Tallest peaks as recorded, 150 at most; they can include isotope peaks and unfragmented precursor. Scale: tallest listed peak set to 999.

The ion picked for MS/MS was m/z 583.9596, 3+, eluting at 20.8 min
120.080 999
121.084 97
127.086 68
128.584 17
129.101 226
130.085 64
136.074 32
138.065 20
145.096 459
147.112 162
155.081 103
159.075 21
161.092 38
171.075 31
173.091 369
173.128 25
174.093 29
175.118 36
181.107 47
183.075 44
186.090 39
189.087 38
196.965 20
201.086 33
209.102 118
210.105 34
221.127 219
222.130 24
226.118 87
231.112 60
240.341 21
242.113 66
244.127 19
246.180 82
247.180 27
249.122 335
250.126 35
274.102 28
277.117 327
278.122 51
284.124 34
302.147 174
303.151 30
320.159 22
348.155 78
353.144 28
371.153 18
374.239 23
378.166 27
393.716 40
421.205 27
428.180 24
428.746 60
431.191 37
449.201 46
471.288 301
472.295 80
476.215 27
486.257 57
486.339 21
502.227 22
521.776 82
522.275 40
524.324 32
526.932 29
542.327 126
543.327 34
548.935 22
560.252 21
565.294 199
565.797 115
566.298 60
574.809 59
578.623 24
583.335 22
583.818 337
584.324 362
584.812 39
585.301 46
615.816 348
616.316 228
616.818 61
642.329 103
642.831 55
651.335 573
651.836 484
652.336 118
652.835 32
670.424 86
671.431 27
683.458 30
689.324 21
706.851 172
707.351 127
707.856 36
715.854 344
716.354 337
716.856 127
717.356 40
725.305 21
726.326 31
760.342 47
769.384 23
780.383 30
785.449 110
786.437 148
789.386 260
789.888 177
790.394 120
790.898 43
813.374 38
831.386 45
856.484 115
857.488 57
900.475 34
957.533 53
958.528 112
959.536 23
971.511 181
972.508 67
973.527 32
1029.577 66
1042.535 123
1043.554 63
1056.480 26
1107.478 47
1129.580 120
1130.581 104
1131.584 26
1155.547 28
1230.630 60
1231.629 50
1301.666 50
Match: ATFEATSADADKAPQVK, 99%
Modified residues: none | Monoisotopic mass: 1748.8581 Da | Matched intensity: 80% | Backbone bonds with an ion: 15 of 16 | Observed mass: 1748.857 Da | Stretches of unproven order: A1-T2
Marked peaks: 120.080 [Imm-F]; 121.084 [Imm-F isotope]; 129.101 [y1-H2O]; 130.085 [y1-NH3]; 145.096 [a2]; 147.112 [y1]; 155.081 [b2-H2O]; 159.075 [internal-SA]; 161.092 [internal-TS-CO]; 171.075 [internal-TS-H2O]; 173.091 [b2]; 174.093 [b2 isotope]; 183.075 [internal-EA-H2O]; 189.087 [internal-TS]; 201.086 [internal-EA]; 221.127 [internal-TF-CO]; 222.130 [internal-TF-CO isotope]; 226.118 [internal-PQ]; 231.112 [internal-TF-H2O]; 244.127 [internal-DK]; 246.180 [y2]; 249.122 [internal-TF]; 250.126 [internal-TF isotope]; 274.102 [internal-SAD]; 277.117 [internal-FE]; 278.122 [internal-FE isotope]; 302.147 [b3-H2O]; 303.151 [b3-H2O isotope]; 320.159 [b3]; 348.155 [internal-FEA]; 374.239 [y3]; 378.166 [internal-TFE]; 421.205 [a4]; 428.746 [y8^2]; 431.191 [b4-H2O]; 449.201 [b4]; 471.288 [y4]; 472.295 [y4 isotope]; 486.257 [y9^2]; 502.227 [b5-H2O]; 521.776 [y10^2]; 522.275 [y10^2 isotope]; 542.327 [y5]; 543.327 [y5 isotope]; 565.294 [y11^2]; 565.797 [y11^2 isotope]; 566.298 [y11^2 2nd isotope]; 615.816 [y12^2]; 616.316 [y12^2 isotope]; 616.818 [y12^2 2nd isotope]; 642.329 [y13-H2O^2]; 642.831 [y13-H2O^2 isotope]; 651.335 [y13^2]; 651.836 [y13^2 isotope]; 652.336 [y13^2 2nd isotope]; 652.835 [y13^2 3rd isotope]; 670.424 [y6]; 671.431 [y6 isotope]; 706.851 [y14-H2O^2]; 707.351 [y14-H2O^2 isotope]; 707.856 [y14-H2O^2 2nd isotope]; 715.854 [y14^2]; 716.354 [y14^2 isotope]; 716.856 [y14^2 2nd isotope]; 717.356 [y14^2 3rd isotope]; 780.383 [y15-H2O^2]; 785.449 [y7]; 789.386 [y15^2]; 789.888 [y15^2 isotope]; 790.394 [y15^2 2nd isotope]; 790.898 [y15^2 3rd isotope]; 856.484 [y8]; 857.488 [y8 isotope]; 971.511 [y9]; 972.508 [y9 isotope]; 1042.535 [y10]; 1129.580 [y11]; 1130.581 [y11 isotope]; 1131.584 [y11 2nd isotope]; 1230.630 [y12]; 1231.629 [y12 isotope]; 1301.666 [y13]

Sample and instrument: Enzyme: trypsin. Run on Orbitrap Exploris 480, fragmented with HCD.